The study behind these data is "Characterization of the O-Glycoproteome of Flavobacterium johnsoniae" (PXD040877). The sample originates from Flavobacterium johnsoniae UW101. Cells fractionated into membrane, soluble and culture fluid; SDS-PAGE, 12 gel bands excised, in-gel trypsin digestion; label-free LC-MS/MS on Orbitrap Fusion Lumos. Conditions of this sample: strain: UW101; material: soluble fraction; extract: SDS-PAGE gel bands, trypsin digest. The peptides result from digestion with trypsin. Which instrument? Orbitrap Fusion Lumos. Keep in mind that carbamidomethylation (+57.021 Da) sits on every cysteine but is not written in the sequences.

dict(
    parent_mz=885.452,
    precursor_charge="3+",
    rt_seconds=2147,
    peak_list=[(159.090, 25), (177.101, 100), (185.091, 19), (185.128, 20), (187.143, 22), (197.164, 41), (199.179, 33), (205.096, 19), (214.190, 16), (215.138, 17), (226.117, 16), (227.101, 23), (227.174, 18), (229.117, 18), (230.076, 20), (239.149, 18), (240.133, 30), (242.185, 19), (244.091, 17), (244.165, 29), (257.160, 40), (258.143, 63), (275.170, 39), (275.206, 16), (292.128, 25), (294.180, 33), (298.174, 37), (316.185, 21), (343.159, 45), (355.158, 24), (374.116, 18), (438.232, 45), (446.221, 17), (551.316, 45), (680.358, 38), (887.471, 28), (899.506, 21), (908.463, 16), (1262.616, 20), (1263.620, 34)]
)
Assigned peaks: 275.170 y2, 438.232 y3, 551.316 y4, 680.358 y5, 1263.620 y21^2+, 242.185 b2, 899.506 b8, 257.160 y2-H2O, 258.143 y2-NH3, 214.190 a2, 298.174 int ITT-H2O, 316.185 int ITT, 343.159 int LND
Peptide matches:
1. KITTLLNDIKEM[+15.9949]TEDNVELYQK, probability 90%
Modifications: oxidation on M12 | Elemental formula: C115H192N28O41S | Monoisotopic mass: 2653.3520 Da | Intensity explained: 40% | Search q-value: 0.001 | From protein: ATPase AAA-type core domain-containing protein (Fjoh_3008, A5FFI3) | Protein positions: 517-538 | Protein's organism: Flavobacterium johnsoniae | Order taken from the database: T3-D8, I9-V17, Q21-K22